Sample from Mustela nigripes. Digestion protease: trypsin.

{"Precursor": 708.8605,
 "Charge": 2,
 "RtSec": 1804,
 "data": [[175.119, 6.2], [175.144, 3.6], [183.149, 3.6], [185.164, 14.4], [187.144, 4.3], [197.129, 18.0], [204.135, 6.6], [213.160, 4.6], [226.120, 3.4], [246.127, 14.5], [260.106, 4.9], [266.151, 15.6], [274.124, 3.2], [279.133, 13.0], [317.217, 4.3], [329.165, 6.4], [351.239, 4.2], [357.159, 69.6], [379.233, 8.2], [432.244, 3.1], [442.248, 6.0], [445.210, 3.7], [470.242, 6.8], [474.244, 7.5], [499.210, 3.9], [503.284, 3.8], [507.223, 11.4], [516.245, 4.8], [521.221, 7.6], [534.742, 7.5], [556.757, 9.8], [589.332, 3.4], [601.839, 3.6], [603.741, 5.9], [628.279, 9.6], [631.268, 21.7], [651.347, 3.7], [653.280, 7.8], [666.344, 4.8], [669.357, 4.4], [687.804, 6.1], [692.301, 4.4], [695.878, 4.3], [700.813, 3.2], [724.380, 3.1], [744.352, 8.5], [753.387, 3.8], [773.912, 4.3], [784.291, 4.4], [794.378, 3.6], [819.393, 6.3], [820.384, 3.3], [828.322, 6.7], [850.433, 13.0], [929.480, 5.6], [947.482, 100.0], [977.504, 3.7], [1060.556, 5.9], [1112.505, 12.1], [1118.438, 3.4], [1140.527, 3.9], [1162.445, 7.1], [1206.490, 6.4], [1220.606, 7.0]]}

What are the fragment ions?
m/z 204.135: y2 +GK
m/z 317.217: y3 +L
m/z 432.244: y4 +D
m/z 503.284: y5 +A
m/z 666.344: y6 +Y
m/z 753.387: y7 +S
m/z 850.433: y8 +P
m/z 947.482: y9 +P
m/z 474.244: y9(2+)
m/z 1060.556: y10 +I
m/z 1220.606: y11 +C[Carbamidomethyl]
m/z 197.129: b2 +PV
m/z 357.159: b3 +C[Carbamidomethyl]
m/z 470.242: b4 +I
m/z 929.480: y9-H2O
m/z 329.165: a3
m/z 442.248: a4
m/z 246.127: internal-C[Carbamidomethyl]I-CO
m/z 260.106: internal-VC[Carbamidomethyl]
m/z 274.124: internal-C[Carbamidomethyl]I
m/z 445.210: internal-PPSY
m/z 516.245: internal-PPSYA
m/z 631.268: internal-PPSYAD

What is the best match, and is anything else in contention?
#1 PVC[Carbamidomethyl]IPPSYADLGK (99%)

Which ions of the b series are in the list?
b2, b3 and b4.

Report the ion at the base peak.
The ion y9 accounts for m/z 947.482: the last 9 residues (PPSYADLGK), charge 1+.